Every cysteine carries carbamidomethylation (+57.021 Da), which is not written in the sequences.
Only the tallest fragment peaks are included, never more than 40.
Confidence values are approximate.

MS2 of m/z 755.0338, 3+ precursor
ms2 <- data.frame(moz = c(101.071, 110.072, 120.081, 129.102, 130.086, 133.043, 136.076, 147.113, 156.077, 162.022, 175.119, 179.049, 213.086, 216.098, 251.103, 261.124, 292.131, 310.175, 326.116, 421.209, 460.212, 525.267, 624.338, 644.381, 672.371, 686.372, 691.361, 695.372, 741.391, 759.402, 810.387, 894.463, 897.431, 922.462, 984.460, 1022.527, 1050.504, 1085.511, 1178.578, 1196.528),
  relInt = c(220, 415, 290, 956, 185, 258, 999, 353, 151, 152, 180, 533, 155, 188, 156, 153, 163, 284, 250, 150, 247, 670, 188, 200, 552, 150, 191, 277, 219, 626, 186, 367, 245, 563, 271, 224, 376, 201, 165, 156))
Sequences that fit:
1) DSTRVLSYQQTSSDAVSQYK, firm
Chemical formula: C95H151N27O37 | Theoretical neutral mass: 2262.0764 Da | Precursor error: +1.4 ppm | Matched intensity: 67% | Bonds covered: 12 of 19 | Measured neutral mass: 2262.080 Da | Order taken from the database: D1-R4, V5-L6, S13-D14, S17-Q18
Explained peaks: {"immonium Y": 136.076, "y1-H2O": 129.102, "y4": 525.267, "b7": 759.402, "b8": 922.462, "b6": 672.371, "a8": 894.463, "y1": 147.113, "y2": 310.175, "y6": 695.372, "y9": 984.460, "b4": 460.212, "y8": 897.431, "immonium Q": 101.071, "b7-H2O": 741.391, "y10": 1085.511, "y5": 624.338, "internal SQ": 216.098, "y1-NH3": 130.086, "b10": 1178.578, "internal YQ": 292.131, "internal SY": 251.103, "y3-NH3": 421.209}

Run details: Experimental condition: run type: standard. Fragmentation: HCD. Material: synthetic peptides.